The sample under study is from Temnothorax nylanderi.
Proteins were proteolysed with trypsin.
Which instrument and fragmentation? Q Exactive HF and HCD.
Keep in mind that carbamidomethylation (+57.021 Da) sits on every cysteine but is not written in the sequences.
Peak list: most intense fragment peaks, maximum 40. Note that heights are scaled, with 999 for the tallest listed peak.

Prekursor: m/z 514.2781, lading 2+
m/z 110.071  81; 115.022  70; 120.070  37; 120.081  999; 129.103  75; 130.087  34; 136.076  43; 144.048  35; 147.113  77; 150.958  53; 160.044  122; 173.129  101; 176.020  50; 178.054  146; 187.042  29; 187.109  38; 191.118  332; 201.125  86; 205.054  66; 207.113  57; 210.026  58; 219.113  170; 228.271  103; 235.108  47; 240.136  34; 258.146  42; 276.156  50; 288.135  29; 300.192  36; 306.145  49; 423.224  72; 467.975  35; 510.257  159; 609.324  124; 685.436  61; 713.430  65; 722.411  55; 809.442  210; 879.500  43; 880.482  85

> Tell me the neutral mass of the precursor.
1026.542 Da, calculated as (m/z − 1.00728) × 2.

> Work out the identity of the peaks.
120.081 = Imm-F; 129.103 = y1-H2O; 130.087 = y1-NH3; 147.113 = y1; 173.129 = int SL-CO; 187.109 = int VS; 191.118 = a2; 201.125 = int SL; 207.113 = int SF-CO; 219.113 = b2; 235.108 = int SF; 258.146 = y2-H2O; 276.156 = y2; 288.135 = b3-H2O; 300.192 = int SLV; 306.145 = b3; 423.224 = y3; 510.257 = y4; 609.324 = y5; 722.411 = y6; 809.442 = y7; 880.482 = y8

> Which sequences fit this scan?
FASLVSFEK
How sure: very high, 99%
Not ruled out: nothing close